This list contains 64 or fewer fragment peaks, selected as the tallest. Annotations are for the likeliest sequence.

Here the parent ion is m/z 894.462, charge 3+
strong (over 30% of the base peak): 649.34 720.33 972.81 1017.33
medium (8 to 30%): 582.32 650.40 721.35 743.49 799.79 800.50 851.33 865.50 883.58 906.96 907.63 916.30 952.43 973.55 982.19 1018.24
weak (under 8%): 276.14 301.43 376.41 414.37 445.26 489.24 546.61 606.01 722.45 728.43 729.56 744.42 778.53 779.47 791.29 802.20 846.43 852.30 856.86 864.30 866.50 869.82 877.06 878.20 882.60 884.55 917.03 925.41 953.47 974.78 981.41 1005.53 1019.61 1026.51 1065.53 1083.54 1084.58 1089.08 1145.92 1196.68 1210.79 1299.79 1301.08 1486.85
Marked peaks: 276.14 is y2 +TR; 649.34 is y5 +PFE; 720.33 is y6 +A; 851.33 is y7 +M; 952.43 is y8 +T; 1083.54 is y9 +M; 1196.68 is y10 +L; 414.37 is b2 +[TMT6plex]-AL; 582.32 is b4 +PA; 778.53 is b6 +PV; 925.41 is b7 +F; 1026.51 is b8 +T; 1299.79 is b11 +TDG; 743.49 is b12^2 +W; 799.79 is b13^2 +L; 865.50 is b14^2 +M; 916.30 is b15^2 +T; 981.41 is b16^2 +M; 1017.33 is b17^2 +A; 906.96 is b15-H2O^2; 972.81 is b16-H2O^2; 907.63 is b7-H2O or b15-NH3^2; 721.35 is y6 isotope; 779.47 is b6 isotope; 852.30 is y7 isotope; 953.47 is y8 isotope; 1084.58 is y9 isotope
Candidate: [TMT6plex]-ALPAPVFTTDGWLMTMAPFETR [high, 99%]
Modifications: a TMT 6/10/11-plex tag on the N-terminus
Chemical formula: C121[13C]4H190N27[15N]O33S2
Monoisotopic mass: 2680.3596 Da
Share of listed intensity explained: 69%
Bond coverage: 13 of 21
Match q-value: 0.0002
Species: Paratrimastix pyriformis
Precursor neutral mass: 2680.364 Da

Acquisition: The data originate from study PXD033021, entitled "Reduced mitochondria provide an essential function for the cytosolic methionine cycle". The sample was prepared from Paratrimastix pyriformis. Sample conditions: material: cells; tmt channels: differential centrifugation subcellular fractions (LOPIT). The protein sample was treated with trypsin for digestion. Fragment spectra were generated by CID and measured on Orbitrap Fusion. Fragment masses are of low resolution, good to about 0.5 m/z.